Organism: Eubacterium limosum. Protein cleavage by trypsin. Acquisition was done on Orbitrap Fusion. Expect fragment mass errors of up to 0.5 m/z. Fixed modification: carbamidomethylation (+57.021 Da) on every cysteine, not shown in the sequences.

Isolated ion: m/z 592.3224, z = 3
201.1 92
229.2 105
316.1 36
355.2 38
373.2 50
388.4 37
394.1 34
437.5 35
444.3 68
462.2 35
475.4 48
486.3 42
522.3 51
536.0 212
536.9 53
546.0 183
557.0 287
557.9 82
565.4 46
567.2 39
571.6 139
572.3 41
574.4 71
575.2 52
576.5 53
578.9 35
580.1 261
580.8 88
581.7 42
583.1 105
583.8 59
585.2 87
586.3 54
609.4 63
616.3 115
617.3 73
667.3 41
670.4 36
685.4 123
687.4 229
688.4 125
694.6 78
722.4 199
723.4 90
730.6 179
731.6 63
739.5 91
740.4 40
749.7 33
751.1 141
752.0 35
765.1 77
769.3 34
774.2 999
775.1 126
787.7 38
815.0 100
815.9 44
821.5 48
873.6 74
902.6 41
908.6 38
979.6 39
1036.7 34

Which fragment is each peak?
388.4: y3, 616.3: y5, 687.4: y6, 873.6: y8, 437.5: y8^2+, 1036.7: y9, 730.6: y13^2+, 774.2: y14^2+, 229.2: b2, 316.1: b3, 739.5: b7, 902.6: b8, 694.6: b13^2+, 751.1: b14^2+, 815.0: b15^2+, 670.4: y6-17, 722.4: b7-17, 536.0: b10-18^2+, 571.6: b11-18^2+, 685.4: b13-18^2+, 201.1: a2, 688.4: y6 iso1, 723.4: b7-17 iso1, 740.4: b7 iso1

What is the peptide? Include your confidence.
DISPLNVYSVADILQK - 99%

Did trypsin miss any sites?
No missed sites.

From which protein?
ATP-dependent 6-phosphofructokinase (pfkA, A0AAC9QW46), residues 47 to 62.

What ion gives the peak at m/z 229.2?
m/z 229.2 is identified as b2, representing the first 2 residues (DI), charge 1+.

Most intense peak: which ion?
The signal at m/z 774.2 is annotated y14^2+: the last 14 residues (SPLNVYSVADILQK), charge 2+.